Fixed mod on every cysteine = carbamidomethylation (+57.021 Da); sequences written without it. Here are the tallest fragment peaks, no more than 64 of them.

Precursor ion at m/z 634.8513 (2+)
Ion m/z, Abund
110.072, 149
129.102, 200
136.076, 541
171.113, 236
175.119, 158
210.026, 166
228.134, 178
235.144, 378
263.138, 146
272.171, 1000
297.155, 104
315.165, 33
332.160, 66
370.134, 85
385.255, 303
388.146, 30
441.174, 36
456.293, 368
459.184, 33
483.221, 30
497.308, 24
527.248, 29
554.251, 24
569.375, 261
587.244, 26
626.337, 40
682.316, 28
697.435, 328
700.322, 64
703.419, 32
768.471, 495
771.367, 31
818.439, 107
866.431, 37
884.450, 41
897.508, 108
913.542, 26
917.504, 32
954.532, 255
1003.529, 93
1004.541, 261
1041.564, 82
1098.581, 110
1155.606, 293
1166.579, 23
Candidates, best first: {"IGGSGEAQLAIPR": 0.99}
PTMs: none | Elemental formula: C54H93N17O18 | Intensity explained: 65% | Bonds covered: 12 of 12 | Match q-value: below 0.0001 | Protein match: Peptidase A1 domain-containing protein (asp-13, Q22972) | Organism: Caenorhabditis elegans | Precursor neutral mass: 1267.688 Da | Stretches of unproven order: none
Peak labels: b2 (171.113); y1 (175.119); b3 (228.134); y2 (272.171); b4-H2O (297.155); b4 (315.165); y3 (385.255); y4 (456.293); b6-H2O (483.221); b7-H2O (554.251); y5 (569.375); precursor-NH3 2+ (626.337); b8-H2O (682.316); y6 (697.435); b8 (700.322); y7 (768.471); b10-H2O (866.431); b10 (884.450); y8 (897.508); y9 (954.532); y10 (1041.564); y11 (1098.581); y12 (1155.606)

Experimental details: The analysed material came from Caenorhabditis elegans. Conditions of this sample: material: whole worms; extract: tryptic digest of worm lysate. Peptides were generated by digestion with trypsin. The measurements were made on Q Exactive.